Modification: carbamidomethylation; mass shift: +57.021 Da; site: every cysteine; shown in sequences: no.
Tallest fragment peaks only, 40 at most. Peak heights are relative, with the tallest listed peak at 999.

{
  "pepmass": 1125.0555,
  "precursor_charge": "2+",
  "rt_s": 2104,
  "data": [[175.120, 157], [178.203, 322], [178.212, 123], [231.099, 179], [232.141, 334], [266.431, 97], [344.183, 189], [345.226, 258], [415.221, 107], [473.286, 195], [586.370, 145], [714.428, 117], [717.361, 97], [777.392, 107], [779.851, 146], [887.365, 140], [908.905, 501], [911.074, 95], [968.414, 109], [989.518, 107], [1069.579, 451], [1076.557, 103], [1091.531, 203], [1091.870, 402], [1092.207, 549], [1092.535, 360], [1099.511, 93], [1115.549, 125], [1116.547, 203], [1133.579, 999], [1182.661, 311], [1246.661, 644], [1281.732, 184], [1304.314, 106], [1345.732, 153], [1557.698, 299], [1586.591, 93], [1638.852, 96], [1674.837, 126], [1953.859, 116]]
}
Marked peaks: 175.120 is y1, 232.141 is y2, 345.226 is y3, 473.286 is y4, 586.370 is y5, 714.428 is y6, 989.518 is y8, 1076.557 is y9, 1133.579 is y10, 1246.661 is y11, 1345.732 is y12, 231.099 is b2, 344.183 is b3, 415.221 is b4, 1116.547 is b10, 1069.579 is y10-CH4SO, 1182.661 is y11-CH4SO, 1281.732 is y12-CH4SO, 887.365 is b8-NH3, 1099.511 is b10-NH3
First choice: TELACNNTVIGSQM[+15.9949]QLQLGR
Confidence: high
Chemical formula: C91H157N29O33S2
Precursor error: +1.1 ppm
Cleavages seen: 14 of 19
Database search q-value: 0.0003
Source protein: Histone-lysine N-methyltransferase SETD5 (SETD5, Q9C0A6)
Taxon: Homo sapiens
Order taken from the database: T1-E2, C5-T8, Q13-M14

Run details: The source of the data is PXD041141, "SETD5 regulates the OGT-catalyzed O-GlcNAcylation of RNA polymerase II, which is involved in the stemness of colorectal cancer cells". The sample is from Homo sapiens. Proteins were digested with trypsin. Mass spectrometer Orbitrap Fusion Lumos, fragmentation HCD.